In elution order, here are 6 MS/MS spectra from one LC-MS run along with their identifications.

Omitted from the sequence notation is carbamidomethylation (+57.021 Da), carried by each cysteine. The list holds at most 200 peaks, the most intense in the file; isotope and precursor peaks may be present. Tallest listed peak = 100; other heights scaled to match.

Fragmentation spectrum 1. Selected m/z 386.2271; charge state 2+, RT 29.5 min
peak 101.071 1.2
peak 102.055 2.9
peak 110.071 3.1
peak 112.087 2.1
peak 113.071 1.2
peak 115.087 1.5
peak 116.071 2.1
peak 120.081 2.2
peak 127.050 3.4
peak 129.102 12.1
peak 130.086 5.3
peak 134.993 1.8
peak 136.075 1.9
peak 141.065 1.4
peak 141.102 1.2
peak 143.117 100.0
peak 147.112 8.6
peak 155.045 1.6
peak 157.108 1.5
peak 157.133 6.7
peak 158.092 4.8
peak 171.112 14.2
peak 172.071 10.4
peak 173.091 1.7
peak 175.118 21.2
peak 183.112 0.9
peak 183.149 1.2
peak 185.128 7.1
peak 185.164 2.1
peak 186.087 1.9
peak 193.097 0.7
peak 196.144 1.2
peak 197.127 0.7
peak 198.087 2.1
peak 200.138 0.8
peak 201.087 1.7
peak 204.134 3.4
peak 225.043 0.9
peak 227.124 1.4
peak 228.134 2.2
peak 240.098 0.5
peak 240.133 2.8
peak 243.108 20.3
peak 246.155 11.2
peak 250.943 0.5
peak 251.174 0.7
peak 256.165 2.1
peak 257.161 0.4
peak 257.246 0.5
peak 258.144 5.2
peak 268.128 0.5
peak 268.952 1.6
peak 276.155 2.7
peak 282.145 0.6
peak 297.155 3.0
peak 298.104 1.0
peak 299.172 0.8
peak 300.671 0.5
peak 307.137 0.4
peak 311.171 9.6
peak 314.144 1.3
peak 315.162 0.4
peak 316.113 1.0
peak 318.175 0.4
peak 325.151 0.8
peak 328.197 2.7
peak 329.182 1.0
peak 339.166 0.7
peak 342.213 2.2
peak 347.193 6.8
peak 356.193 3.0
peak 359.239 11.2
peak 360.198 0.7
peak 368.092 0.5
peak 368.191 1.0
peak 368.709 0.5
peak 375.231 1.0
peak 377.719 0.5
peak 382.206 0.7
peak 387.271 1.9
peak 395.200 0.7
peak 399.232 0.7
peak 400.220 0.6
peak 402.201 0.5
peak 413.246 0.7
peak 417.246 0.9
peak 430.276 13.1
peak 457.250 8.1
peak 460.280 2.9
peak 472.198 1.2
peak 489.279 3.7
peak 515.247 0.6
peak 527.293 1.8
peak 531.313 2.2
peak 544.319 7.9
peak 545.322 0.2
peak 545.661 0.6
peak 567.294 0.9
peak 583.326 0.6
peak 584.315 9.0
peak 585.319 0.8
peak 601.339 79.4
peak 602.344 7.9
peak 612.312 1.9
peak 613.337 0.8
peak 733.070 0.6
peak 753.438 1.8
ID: GIGNAIAR
Conf.: confident
Modifications: none; Bond coverage: 6 of 7; Measured neutral mass: 770.440 Da
Fragment annotation: immonium R-17 (112.087); a(2) (143.117); y(1)-18 (157.108); internal AI-28 (157.133); y(1)-17 (158.092); b(2) (171.112); internal GN (172.071); y(1) (175.118); internal AI (185.128); internal NA (186.087); a(3) (200.138); b(3) (228.134); internal GNA (243.108); y(2) (246.155); internal AIA (256.165); internal NAI (299.172); b(4)-17 (325.151); y(3)-17 (342.213); internal IGNA (356.193); y(3) (359.239); b(5)-18 (395.200); y(4)-17 (413.246); y(4) (430.276); y(5)-17 (527.293); y(5) (544.319); y(5) M+1 (545.322); y(6)-17 (584.315); y(6)-17 M+1 (585.319); y(6) (601.339); y(6) M+1 (602.344)

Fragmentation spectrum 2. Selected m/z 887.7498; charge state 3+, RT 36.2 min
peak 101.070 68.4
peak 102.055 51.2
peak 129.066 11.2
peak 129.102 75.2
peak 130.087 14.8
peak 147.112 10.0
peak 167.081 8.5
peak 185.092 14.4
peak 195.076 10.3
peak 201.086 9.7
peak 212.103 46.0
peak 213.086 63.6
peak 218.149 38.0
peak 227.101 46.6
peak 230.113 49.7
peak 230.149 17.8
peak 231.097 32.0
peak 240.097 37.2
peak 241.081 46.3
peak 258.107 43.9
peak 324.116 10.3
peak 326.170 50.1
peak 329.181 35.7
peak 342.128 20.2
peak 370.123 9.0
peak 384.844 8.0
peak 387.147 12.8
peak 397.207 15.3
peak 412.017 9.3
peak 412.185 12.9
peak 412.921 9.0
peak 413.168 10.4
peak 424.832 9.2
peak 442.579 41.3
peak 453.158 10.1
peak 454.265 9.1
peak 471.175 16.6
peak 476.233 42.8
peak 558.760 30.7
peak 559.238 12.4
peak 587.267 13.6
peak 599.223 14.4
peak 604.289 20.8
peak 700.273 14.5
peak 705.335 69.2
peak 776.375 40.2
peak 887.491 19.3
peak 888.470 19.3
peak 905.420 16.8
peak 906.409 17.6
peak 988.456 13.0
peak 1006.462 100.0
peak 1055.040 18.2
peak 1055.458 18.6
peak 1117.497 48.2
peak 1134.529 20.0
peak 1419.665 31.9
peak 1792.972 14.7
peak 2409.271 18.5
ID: QEETETKPEVAEGVQTEATQEEAK
Conf.: confident
Modifications: none; Bond coverage: 12 of 23; Measured neutral mass: 2660.228 Da
Fragment annotation: a(1) (101.070); immonium E (102.055); y(1)-18 (129.102); y(1)-17 (130.087); y(1) (147.112); internal AE (201.086); internal ET-18 (213.086); y(2) (218.149); internal PE (227.101); a(2) (230.113); internal TK (230.149); internal ET (231.097); b(2)-18 (240.097); b(2)-17 (241.081); b(2) (258.107); internal PEV (326.170); y(3)-18 (329.181); b(3)-17 (370.123); b(3) (387.147); internal PEVA (397.207); internal KPEV (454.265); b(4)-17 (471.175); y(4) (476.233); y(10)-18^2 (558.760); y(5)-17 (587.267); b(5)-18 (599.223); y(5) (604.289); b(6)-18 (700.273); y(6) (705.335); y(7) (776.375); y(8) (905.420); y(9)-18 (988.456); y(9) (1006.462); b(9)-17 (1055.458); y(10)-17 (1117.497); y(10) (1134.529); y(13) (1419.665)

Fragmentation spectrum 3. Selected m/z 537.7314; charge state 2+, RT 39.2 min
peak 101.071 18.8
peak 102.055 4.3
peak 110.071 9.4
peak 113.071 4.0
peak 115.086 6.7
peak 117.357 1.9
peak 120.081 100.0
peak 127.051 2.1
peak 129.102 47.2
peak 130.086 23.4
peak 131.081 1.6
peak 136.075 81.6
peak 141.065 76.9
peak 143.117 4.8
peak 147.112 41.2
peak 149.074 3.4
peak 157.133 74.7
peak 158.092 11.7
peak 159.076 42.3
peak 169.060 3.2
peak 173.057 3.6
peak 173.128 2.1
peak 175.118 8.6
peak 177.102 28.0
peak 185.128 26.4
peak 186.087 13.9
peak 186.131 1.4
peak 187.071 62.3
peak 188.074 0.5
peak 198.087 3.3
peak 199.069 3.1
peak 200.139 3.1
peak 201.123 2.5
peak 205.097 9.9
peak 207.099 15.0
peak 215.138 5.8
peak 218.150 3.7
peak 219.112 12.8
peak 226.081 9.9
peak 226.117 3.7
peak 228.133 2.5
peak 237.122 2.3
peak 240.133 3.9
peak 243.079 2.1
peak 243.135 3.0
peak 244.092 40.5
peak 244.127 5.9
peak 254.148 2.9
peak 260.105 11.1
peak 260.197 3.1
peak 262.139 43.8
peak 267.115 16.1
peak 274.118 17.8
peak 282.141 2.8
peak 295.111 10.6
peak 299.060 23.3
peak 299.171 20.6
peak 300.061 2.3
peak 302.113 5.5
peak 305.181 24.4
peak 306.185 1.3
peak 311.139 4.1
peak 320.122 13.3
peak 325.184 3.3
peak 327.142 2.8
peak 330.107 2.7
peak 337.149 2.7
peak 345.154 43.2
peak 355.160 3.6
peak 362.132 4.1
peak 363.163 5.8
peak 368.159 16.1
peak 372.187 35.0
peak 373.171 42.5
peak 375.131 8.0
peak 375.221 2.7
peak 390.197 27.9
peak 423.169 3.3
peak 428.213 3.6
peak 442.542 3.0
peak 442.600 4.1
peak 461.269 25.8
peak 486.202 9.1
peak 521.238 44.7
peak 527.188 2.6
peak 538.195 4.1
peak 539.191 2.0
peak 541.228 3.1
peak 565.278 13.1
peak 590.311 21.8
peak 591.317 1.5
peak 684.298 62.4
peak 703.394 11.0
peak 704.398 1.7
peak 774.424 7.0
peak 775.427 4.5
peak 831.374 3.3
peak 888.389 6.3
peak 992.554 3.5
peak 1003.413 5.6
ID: ADGFYMQDK
Conf.: confident
Modifications: none; Bond coverage: 8 of 8; Measured neutral mass: 1073.448 Da
Fragment annotation: immonium Q (101.071); immonium F (120.081); y(1)-18 (129.102); y(1)-17 (130.086); immonium Y (136.075); y(1) (147.112); a(2) (159.076); b(2)-18 (169.060); internal DG (173.057); internal GF-28 (177.102); b(2) (187.071); b(2) M+1 (188.074); internal GF (205.097); b(3)-18 (226.081); b(3) (244.092); y(2)-18 (244.127); internal MQ (260.105); y(2) (262.139); internal YM-28 (267.115); internal YM (295.111); internal FY (311.139); internal DGF (320.122); internal GFY (368.159); y(3)-18 (372.187); y(3)-17 (373.171); internal MQD (375.131); y(3) (390.197); internal YMQ (423.169); y(4) (521.238); internal YMQD (538.195); y(5) (684.298); y(6) (831.374); y(7) (888.389); y(8) (1003.413)

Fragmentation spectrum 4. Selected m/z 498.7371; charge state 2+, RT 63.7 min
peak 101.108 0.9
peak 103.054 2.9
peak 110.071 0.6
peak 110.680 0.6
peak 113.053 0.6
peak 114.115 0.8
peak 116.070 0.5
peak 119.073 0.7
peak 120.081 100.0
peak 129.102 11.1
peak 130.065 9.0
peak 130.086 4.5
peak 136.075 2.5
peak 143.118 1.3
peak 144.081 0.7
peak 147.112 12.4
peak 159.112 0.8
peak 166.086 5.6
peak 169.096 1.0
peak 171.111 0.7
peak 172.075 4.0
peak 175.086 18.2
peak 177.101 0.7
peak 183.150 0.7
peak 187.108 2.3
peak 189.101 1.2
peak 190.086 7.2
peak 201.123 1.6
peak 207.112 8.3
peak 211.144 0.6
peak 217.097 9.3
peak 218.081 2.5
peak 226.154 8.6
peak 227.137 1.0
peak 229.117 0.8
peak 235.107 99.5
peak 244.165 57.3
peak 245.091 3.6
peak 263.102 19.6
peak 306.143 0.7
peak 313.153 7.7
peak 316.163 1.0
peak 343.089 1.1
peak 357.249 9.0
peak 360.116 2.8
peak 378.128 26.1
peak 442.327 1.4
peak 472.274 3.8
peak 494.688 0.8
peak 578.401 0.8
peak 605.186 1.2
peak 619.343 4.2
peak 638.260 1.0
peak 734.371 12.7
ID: DFDFDLPK
Conf.: confident
Modifications: none; Bond coverage: 6 of 7; Measured neutral mass: 995.460 Da
Fragment annotation: immonium K (101.108); immonium F (120.081); y(1)-18 (129.102); y(1)-17 (130.086); y(1) (147.112); internal LP-28 (183.150); internal DL-28 (201.123); internal LP (211.144); y(2)-18 (226.154); y(2)-17 (227.137); internal DL (229.117); a(2) (235.107); y(2) (244.165); b(2)-18 (245.091); b(2) (263.102); y(3) (357.249); b(3)-18 (360.116); b(3) (378.128); y(4) (472.274); y(5) (619.343); y(6) (734.371)

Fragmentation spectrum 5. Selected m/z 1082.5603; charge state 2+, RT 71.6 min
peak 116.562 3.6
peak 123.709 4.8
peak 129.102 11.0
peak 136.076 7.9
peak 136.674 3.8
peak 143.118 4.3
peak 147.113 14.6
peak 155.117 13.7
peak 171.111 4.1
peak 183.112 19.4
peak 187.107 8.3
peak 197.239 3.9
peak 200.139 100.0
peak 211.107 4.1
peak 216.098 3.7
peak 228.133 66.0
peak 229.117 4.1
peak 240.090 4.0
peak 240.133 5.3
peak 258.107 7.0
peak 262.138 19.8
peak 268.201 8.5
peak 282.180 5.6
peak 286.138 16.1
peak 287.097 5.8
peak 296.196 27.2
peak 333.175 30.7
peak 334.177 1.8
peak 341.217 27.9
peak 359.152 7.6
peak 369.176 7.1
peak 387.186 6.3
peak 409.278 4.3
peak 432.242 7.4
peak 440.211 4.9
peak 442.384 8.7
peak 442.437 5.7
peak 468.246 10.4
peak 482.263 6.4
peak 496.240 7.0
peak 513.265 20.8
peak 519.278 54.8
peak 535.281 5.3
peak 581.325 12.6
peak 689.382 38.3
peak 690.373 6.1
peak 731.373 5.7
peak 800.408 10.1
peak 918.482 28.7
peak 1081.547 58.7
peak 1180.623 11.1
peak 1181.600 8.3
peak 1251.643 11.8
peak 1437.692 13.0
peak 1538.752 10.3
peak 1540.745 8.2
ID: NLLDGLTGEAVYTQGISVADK
Conf.: confident
Modifications: none; Bond coverage: 14 of 20; Measured neutral mass: 2163.106 Da
Fragment annotation: y(1)-18 (129.102); immonium Y (136.076); internal GL-28 (143.118); y(1) (147.113); internal GL (171.111); internal SV (187.107); a(2) (200.139); b(2)-17 (211.107); b(2) (228.133); internal LD (229.117); internal GEA (258.107); y(2) (262.138); internal LDG (286.138); y(3) (333.175); internal AVY (334.177); b(3) (341.217); internal TGEA (359.152); internal DGLT (387.186); y(4) (432.242); b(5)-17 (496.240); b(5) (513.265); y(5) (519.278); y(7) (689.382); y(8)-17 (800.408); y(9) (918.482); y(11) (1180.623); y(12) (1251.643); y(14) (1437.692); y(15) (1538.752)

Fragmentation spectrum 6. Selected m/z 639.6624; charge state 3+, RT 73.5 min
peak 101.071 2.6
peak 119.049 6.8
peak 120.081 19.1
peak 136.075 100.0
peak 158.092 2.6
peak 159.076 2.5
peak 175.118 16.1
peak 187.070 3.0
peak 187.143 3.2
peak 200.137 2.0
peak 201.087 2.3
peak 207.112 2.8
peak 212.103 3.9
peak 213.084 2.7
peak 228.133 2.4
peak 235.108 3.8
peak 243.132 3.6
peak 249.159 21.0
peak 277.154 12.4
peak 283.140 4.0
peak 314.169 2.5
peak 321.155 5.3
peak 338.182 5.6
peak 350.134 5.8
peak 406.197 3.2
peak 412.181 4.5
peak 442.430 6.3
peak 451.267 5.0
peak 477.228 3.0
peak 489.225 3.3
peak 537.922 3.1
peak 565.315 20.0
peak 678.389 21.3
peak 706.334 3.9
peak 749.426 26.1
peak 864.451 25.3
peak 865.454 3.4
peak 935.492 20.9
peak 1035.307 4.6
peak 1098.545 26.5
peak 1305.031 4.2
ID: YLEAQTIYADALNIYR
Conf.: confident
Modifications: none; Bond coverage: 13 of 15; Measured neutral mass: 1915.965 Da
Fragment annotation: immonium Q (101.071); immonium Y (136.075); y(1)-17 (158.092); internal AD-28 (159.076); y(1) (175.118); internal AD (187.070); internal LN-28 (200.137); internal EA (201.087); internal YA-28 (207.112); internal LN (228.133); internal YA (235.108); internal LE (243.132); a(2) (249.159); b(2) (277.154); internal LEA (314.169); y(2)-17 (321.155); y(2) (338.182); internal YAD (350.134); b(3) (406.197); y(3) (451.267); b(4) (477.228); y(4) (565.315); y(5) (678.389); b(6) (706.334); y(6) (749.426); y(7) (864.451); y(7) M+1 (865.454); y(8) (935.492); y(9) (1098.545)

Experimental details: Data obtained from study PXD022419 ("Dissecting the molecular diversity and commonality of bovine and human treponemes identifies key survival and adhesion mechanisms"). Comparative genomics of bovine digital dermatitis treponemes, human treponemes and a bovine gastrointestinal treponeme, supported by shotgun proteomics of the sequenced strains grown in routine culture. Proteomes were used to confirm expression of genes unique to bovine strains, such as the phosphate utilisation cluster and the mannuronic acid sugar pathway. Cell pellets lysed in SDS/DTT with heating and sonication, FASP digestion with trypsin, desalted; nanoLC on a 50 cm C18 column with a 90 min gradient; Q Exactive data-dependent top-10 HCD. Recorded for this sample: material: cell pellet. The protease used was trypsin. The mass spectrometer used for acquisition was Q Exactive.